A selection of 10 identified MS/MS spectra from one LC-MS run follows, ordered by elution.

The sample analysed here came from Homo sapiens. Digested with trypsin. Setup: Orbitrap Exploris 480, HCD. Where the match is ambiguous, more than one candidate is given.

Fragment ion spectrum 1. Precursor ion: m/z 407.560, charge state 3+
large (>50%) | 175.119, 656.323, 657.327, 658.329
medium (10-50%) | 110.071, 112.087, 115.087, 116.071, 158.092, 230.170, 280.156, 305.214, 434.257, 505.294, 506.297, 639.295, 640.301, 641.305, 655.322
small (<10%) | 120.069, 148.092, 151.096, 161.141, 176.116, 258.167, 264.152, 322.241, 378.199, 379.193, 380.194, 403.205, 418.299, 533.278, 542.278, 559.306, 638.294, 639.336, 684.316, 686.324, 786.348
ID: (+304.21)-IEDGNGRR
Posterior probability: 90%
Runners-up: n/a
Cleavages seen: 3 of 7; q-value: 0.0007; Protein's organism: Homo sapiens
Labelled peaks: y1 = 175.119 | y6-H2O = 656.323 | y5^2 = 280.156 | Imm-R-NH3 = 112.087 | y1-NH3 = 158.092 | cleaved tag = 305.214 | y7-NH3 = 786.348 | b1 = 418.299 | y5-NH3 = 542.278 | y5 = 559.306

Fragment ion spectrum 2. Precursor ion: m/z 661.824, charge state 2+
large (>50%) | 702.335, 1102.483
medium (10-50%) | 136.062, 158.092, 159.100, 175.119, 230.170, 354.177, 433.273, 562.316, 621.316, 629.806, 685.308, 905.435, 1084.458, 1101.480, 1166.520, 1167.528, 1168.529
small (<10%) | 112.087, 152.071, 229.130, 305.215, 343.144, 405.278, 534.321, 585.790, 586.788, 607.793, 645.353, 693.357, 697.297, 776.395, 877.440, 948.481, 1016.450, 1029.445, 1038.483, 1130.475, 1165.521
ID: (+304.21)-SNDPMNQGR
Posterior probability: 85%
Runners-up: n/a
Cleavages seen: 2 of 8; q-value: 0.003; Protein's organism: Homo sapiens
Labelled peaks: y6 = 702.335 | y1 = 175.119 | b3 = 621.316 | y1-NH3 = 158.092 | y6-NH3 = 685.308 | Imm-R-NH3 = 112.087 | cleaved tag = 305.215 | int(PMN) = 343.144

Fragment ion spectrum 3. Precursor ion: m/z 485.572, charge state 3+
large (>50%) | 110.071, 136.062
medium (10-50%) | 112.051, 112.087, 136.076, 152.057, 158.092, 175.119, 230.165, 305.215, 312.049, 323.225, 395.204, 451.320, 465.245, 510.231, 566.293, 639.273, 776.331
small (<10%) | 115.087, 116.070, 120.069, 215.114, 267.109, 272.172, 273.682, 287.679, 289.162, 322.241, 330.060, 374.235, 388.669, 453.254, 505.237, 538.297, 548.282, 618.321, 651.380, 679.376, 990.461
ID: (+304.21)-C(+57.02)TLHEDYGR
Posterior probability: 99%
Runners-up: n/a
Cleavages seen: 7 of 8; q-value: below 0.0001; Protein's organism: Homo sapiens
Labelled peaks: Imm-H = 110.071 | y1 = 175.119 | y3 = 395.204 | b2 = 566.293 | y5 = 639.273 | b1 = 465.245 | y6 = 776.331 | Imm-Y = 136.076 | y4 = 510.231 | cleaved tag = 305.215 | y1-NH3 = 158.092 | Imm-R-NH3 = 112.087 | y6^2 = 388.669 | b3 = 679.376 | a3 = 651.380 | a2 = 538.297 | int(HE) = 267.109 | b2-H2O = 548.282 | y8 = 990.461 | y2-NH3 = 215.114

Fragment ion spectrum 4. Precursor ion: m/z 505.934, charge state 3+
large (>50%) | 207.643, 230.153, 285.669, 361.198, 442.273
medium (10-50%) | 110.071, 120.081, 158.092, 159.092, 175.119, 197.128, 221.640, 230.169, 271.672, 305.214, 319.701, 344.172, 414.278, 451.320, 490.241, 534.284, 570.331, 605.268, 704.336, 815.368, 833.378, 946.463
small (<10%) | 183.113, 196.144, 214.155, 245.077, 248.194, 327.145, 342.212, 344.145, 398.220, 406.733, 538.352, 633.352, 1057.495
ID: (+304.21)-HQLEVDEWR
Posterior probability: 99%
Runners-up: n/a
Cleavages seen: 8 of 8; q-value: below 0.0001; Protein's organism: Homo sapiens
Labelled peaks: b1 = 442.273 | b2^2 = 285.669 | y2 = 361.198 | Imm-H = 110.071 | a1 = 414.278 | y1 = 175.119 | y3 = 490.241 | y6 = 833.378 | b1^2 = 221.640 | y5 = 704.336 | cleaved tag = 305.214 | Imm-W = 159.092 | y4 = 605.268 | y7 = 946.463 | y2-NH3 = 344.172 | y1-NH3 = 158.092 | b2 = 570.331 | y6-H2O = 815.368 | y8-NH3 = 1057.495 | b3^2 = 342.212 | int(EVD) = 344.145 | b4^2 = 406.733 | b4-NH3^2 = 398.220 | int(DE) = 245.077

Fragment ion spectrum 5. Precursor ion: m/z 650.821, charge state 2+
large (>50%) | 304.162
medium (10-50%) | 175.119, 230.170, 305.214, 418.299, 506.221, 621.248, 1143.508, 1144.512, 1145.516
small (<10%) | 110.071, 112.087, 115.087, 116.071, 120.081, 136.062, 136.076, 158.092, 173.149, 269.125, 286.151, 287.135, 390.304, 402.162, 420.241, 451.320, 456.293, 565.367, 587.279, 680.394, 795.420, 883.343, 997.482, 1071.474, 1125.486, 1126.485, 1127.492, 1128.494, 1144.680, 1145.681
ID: (+304.21)-LFDDSDER
Posterior probability: 99%
Runners-up: n/a
Cleavages seen: 6 of 7; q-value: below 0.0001; Protein's organism: Homo sapiens
Labelled peaks: y2 = 304.162 | y1 = 175.119 | y4 = 506.221 | y5 = 621.248 | b1 = 418.299 | cleaved tag = 305.214 | y1-NH3 = 158.092 | y2-NH3 = 287.135 | b4 = 795.420 | Imm-F = 120.081 | b6 = 997.482 | Imm-R-NH3 = 112.087 | a1 = 390.304 | b3 = 680.394 | y2-H2O = 286.151 | b2 = 565.367 | y7 = 883.343 | y3-NH3 = 402.162

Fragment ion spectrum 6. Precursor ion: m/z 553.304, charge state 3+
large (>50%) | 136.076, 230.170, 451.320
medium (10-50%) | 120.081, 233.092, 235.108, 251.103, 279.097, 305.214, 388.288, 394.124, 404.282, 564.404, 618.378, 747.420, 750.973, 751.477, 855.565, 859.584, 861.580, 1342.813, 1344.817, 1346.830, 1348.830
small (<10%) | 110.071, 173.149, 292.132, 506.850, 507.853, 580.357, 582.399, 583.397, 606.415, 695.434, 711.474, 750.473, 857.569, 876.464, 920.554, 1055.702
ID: (+304.21)-VVDEEAMEK(+304.21)
Posterior probability: 99%
Runners-up: n/a
Cleavages seen: 6 of 8; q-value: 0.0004
Labelled peaks: y1 = 451.320 | cleaved tag = 305.214 | b1 = 404.282 | b4 = 747.420 | b3 = 618.378 | b5 = 876.464 | y2 = 580.357

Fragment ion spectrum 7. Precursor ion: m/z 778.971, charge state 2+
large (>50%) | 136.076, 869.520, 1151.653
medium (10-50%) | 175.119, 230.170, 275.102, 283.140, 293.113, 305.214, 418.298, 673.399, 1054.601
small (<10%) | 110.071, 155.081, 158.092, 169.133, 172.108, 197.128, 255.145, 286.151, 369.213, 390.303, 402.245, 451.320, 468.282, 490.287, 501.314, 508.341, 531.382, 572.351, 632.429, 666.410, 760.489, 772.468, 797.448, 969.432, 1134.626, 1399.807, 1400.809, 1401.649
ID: (+304.21)-LLTQMSAGK(+304.21)
Posterior probability: 90%
Runners-up: n/a
Cleavages seen: 7 of 8; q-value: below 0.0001; Protein's organism: Homo sapiens
Labelled peaks: b1 = 418.298 | cleaved tag = 305.214 | y1 = 451.320 | a1 = 390.303 | y2 = 508.341 | b4 = 760.489 | b2 = 531.382 | y4 = 666.410 | y5 = 797.448 | b3 = 632.429

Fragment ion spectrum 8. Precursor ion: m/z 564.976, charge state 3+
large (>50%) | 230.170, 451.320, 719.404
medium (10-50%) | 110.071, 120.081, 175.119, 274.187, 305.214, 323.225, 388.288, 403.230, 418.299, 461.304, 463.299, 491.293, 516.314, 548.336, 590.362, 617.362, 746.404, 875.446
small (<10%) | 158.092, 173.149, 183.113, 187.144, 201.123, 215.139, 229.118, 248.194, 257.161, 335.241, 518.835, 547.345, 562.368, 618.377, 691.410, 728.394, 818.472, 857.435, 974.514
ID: (+304.21)-WVEVEETIEVR
Posterior probability: 99%
Runners-up: n/a
Cleavages seen: 10 of 10; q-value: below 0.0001; Protein's organism: Homo sapiens
Labelled peaks: b3 = 719.404 | b1 = 491.293 | cleaved tag = 305.214 | b2 = 590.362 | y2 = 274.187 | y1 = 175.119 | y6 = 746.404 | y5 = 617.362 | y7 = 875.446 | y3 = 403.230 | a1 = 463.299 | y4 = 516.314 | int(VE-CO) = 201.123 | b4 = 818.472 | y1-NH3 = 158.092 | a3 = 691.410 | int(VE) = 229.118 | y7-H2O = 857.435 | int(TI-CO) = 187.144 | y8 = 974.514 | y2-NH3 = 257.161 | int(TI) = 215.139 | y6-H2O = 728.394 | a2 = 562.368

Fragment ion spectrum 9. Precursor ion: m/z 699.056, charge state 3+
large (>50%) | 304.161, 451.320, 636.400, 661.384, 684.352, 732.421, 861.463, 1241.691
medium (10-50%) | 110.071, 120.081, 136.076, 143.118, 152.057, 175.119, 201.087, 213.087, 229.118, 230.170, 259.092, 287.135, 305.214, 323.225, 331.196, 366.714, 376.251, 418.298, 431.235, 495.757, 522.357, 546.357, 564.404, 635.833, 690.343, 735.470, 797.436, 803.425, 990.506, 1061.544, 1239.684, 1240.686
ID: (+304.21)-LQDAEEAVEAVNAK(+304.21)
Posterior probability: 99%
Runners-up: n/a
Cleavages seen: 11 of 13; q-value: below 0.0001; Protein's organism: Homo sapiens
Labelled peaks: y1 = 451.320 | b4 = 732.421 | b3 = 661.384 | b5 = 861.463 | y3 = 636.400 | b7 = 1061.544 | b6 = 990.506 | y2 = 522.357 | cleaved tag = 305.214 | b1 = 418.298 | b2 = 546.357 | y4 = 735.470

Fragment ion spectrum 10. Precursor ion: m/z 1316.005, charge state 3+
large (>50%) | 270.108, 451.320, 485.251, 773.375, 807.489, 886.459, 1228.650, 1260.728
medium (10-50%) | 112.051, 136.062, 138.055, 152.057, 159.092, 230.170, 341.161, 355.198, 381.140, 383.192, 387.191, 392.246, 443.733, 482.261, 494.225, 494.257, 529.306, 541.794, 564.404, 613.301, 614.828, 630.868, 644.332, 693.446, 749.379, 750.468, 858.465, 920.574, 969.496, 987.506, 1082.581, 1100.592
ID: (+304.21)-SHDEITIQPGDIVMVDESQTGEPGWLGGELK(+304.21)
Posterior probability: 99%
Runners-up: n/a
Cleavages seen: 16 of 30; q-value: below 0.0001
Labelled peaks: y5 = 807.489 | b8 = 1228.650 | b6-H2O^2 = 485.251 | y9 = 1260.728 | y1 = 451.320 | b4 = 773.375 | int(PGD) = 270.108 | b5 = 886.459 | y6 = 920.574 | b6 = 987.506 | b7 = 1100.592 | b3 = 644.332 | b6-H2O = 969.496 | y2 = 564.404 | int(PGDI) = 383.192 | b4^2 = 387.191 | b8^2 = 614.828 | b6^2 = 494.257 | b7-H2O = 1082.581 | int(PGW) = 341.161 | Imm-W = 159.092 | y4 = 750.468 | int(PGDIV) = 482.261 | b7-H2O^2 = 541.794 | b11^2 = 749.379 | b5^2 = 443.733 | y9^2 = 630.868 | y3 = 693.446 | b1 = 392.246 | int(PGDIVM) = 613.301 | a5 = 858.465 | b2 = 529.306